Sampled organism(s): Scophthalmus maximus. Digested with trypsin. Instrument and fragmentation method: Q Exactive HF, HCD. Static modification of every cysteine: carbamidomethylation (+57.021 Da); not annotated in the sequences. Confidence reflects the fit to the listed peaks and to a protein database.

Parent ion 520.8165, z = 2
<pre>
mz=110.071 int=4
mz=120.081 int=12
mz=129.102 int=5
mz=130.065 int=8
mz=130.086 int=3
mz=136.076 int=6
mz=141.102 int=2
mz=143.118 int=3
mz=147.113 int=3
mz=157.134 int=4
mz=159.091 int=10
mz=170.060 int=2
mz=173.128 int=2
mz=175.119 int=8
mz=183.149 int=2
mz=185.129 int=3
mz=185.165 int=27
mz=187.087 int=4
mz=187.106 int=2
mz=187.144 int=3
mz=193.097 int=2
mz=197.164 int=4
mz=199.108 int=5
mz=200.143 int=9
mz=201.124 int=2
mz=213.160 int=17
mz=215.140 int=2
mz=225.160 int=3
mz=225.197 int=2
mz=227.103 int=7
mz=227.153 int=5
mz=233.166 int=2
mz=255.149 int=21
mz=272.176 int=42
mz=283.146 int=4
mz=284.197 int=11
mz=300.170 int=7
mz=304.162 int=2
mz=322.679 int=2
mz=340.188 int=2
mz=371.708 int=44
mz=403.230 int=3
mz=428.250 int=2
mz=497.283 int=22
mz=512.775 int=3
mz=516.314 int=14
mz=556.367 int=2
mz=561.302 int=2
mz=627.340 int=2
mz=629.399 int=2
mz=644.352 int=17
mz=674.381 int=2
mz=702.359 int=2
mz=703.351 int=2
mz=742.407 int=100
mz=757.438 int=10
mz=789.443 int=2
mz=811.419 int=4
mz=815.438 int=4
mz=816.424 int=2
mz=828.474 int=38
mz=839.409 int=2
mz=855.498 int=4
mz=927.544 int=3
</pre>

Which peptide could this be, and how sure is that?
LVALFPQPR, 99%

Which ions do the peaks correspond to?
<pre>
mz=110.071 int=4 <unassigned>
mz=120.081 int=12 <immonium F>
mz=129.102 int=5 <unassigned>
mz=130.065 int=8 <unassigned>
mz=130.086 int=3 <unassigned>
mz=136.076 int=6 <unassigned>
mz=141.102 int=2 <unassigned>
mz=143.118 int=3 <unassigned>
mz=147.113 int=3 <unassigned>
mz=157.134 int=4 <int AL-CO>
mz=159.091 int=10 <unassigned>
mz=170.060 int=2 <unassigned>
mz=173.128 int=2 <unassigned>
mz=175.119 int=8 <y1>
mz=183.149 int=2 <unassigned>
mz=185.129 int=3 <int AL>
mz=185.165 int=27 <a2>
mz=187.087 int=4 <unassigned>
mz=187.106 int=2 <unassigned>
mz=187.144 int=3 <unassigned>
mz=193.097 int=2 <unassigned>
mz=197.164 int=4 <unassigned>
mz=199.108 int=5 <unassigned>
mz=200.143 int=9 <unassigned>
mz=201.124 int=2 <unassigned>
mz=213.160 int=17 <b2>
mz=215.140 int=2 <unassigned>
mz=225.160 int=3 <unassigned>
mz=225.197 int=2 <unassigned>
mz=227.103 int=7 <unassigned>
mz=227.153 int=5 <unassigned>
mz=233.166 int=2 <unassigned>
mz=255.149 int=21 <unassigned>
mz=272.176 int=42 <unassigned>
mz=283.146 int=4 <unassigned>
mz=284.197 int=11 <b3>
mz=300.170 int=7 <unassigned>
mz=304.162 int=2 <unassigned>
mz=322.679 int=2 <y5 2+>
mz=340.188 int=2 <unassigned>
mz=371.708 int=44 <unassigned>
mz=403.230 int=3 <unassigned>
mz=428.250 int=2 <unassigned>
mz=497.283 int=22 <y4>
mz=512.775 int=3 <unassigned>
mz=516.314 int=14 <unassigned>
mz=556.367 int=2 <unassigned>
mz=561.302 int=2 <unassigned>
mz=627.340 int=2 <unassigned>
mz=629.399 int=2 <unassigned>
mz=644.352 int=17 <y5>
mz=674.381 int=2 <unassigned>
mz=702.359 int=2 <unassigned>
mz=703.351 int=2 <unassigned>
mz=742.407 int=100 <unassigned>
mz=757.438 int=10 <y6>
mz=789.443 int=2 <unassigned>
mz=811.419 int=4 <unassigned>
mz=815.438 int=4 <unassigned>
mz=816.424 int=2 <unassigned>
mz=828.474 int=38 <y7>
mz=839.409 int=2 <unassigned>
mz=855.498 int=4 <unassigned>
mz=927.544 int=3 <y8>
</pre>

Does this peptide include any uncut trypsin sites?
Missed cleavages: none.

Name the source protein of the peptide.
Protein phosphatase 1 regulatory subunit 3G (PPP1R3G, A0A8D3AEE2), residues 214 to 222 (other genes whose proteins hold it: 1).

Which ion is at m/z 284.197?
Ion: b3. m/z: 284.197. Corresponds to the first 3 residues (LVA), charge 1+.

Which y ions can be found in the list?
y1, y4, y5, y6, y7 and y8.